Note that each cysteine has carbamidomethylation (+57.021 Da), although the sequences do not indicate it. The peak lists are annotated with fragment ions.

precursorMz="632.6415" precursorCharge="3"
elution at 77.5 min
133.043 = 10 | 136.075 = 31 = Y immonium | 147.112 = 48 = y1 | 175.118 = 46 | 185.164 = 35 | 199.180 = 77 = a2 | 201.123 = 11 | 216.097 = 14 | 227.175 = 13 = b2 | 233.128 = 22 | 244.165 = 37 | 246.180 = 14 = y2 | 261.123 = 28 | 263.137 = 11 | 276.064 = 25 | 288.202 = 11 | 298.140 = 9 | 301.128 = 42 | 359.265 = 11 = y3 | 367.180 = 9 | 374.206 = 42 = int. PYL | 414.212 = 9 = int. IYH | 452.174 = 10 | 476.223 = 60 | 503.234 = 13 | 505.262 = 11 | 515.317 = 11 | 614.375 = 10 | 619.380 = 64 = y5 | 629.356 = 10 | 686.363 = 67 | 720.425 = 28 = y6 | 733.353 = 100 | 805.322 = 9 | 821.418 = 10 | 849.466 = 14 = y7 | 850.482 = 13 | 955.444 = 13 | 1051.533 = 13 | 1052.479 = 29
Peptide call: IIYHM(ox)DEEETPYLVK
Est. probability: 99%
Alternative assignments: nothing close
Modified residues: oxidation on M5; Matched intensity: 34%; Bond coverage: 7 of 14; Source protein: Segment polarity protein dishevelled homolog DVL-1 (Dvl1, P51141); Organism: Mus musculus; Observed mass: 1894.903 Da; Residues the ladder does not order: Y3-E8, P11-Y12

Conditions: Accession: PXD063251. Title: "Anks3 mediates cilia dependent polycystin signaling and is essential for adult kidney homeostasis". The biological source of the sample is Mus musculus. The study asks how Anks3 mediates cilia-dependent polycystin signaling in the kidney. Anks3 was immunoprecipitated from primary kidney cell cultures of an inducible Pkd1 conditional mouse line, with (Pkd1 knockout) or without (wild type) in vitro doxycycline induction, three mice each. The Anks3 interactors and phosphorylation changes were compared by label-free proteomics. Sample conditions: strain: Pkd1 flox/flox; Pax8rtTA; TetOCre; material: primary kidney cell culture; extract: anti-Anks3 immunoprecipitate, 75 kDa gel band. Proteolysis was carried out with trypsin. Note that the instrument was Q Exactive Plus.